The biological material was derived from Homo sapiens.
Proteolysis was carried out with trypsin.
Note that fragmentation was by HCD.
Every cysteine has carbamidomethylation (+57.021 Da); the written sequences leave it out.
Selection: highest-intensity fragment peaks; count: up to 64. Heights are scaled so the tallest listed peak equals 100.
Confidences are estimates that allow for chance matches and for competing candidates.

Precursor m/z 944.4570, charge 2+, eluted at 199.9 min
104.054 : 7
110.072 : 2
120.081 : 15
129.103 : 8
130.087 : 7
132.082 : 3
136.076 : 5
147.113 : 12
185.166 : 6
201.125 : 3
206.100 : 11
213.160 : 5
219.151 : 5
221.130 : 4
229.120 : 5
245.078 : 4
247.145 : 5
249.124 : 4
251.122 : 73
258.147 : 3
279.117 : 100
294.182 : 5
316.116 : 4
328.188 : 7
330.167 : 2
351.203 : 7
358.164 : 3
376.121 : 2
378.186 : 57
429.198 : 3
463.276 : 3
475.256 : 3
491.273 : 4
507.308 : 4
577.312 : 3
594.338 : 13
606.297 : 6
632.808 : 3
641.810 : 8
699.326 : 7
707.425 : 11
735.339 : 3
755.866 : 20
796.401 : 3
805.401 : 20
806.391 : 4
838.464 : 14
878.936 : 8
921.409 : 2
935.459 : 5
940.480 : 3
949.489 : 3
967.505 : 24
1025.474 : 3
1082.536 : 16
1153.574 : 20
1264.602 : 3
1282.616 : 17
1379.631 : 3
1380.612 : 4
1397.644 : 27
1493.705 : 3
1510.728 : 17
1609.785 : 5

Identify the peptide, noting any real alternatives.
MFVLDEADEMLSRGFK
Posterior probability: 99%

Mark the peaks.
104.054 imm M; 120.081 imm F; 129.103 y1-H2O; 130.087 y1-NH3; 147.113 y1; 185.166 int VL-CO; 201.125 int LS; 213.160 int VL; 219.151 int FV-CO; 229.120 int LD; 245.078 int DE; 247.145 int FV; 251.122 a2; 279.117 b2; 294.182 y2; 316.116 int DEA; 328.188 int VLD; 351.203 y3; 358.164 int LDE; 376.121 int DEM; 378.186 b3; 429.198 int LDEA; 463.276 a4; 475.256 y8-H2O++; 491.273 b4; 507.308 y4; 577.312 y5-NH3; 594.338 y5; 606.297 b5; 632.808 y11-H2O++; 641.810 y11++; 699.326 y12++; 707.425 y6; 735.339 b6; 755.866 y13++; 796.401 y14-H2O++; 805.401 y14++; 838.464 y7; 878.936 y15++; 921.409 b8; 935.459 precursor-H2O++; 949.489 y8-H2O; 967.505 y8; 1082.536 y9; 1153.574 y10; 1264.602 y11-H2O; 1282.616 y11; 1379.631 y12-H2O; 1380.612 y12-NH3; 1397.644 y12; 1493.705 y13-NH3; 1510.728 y13; 1609.785 y14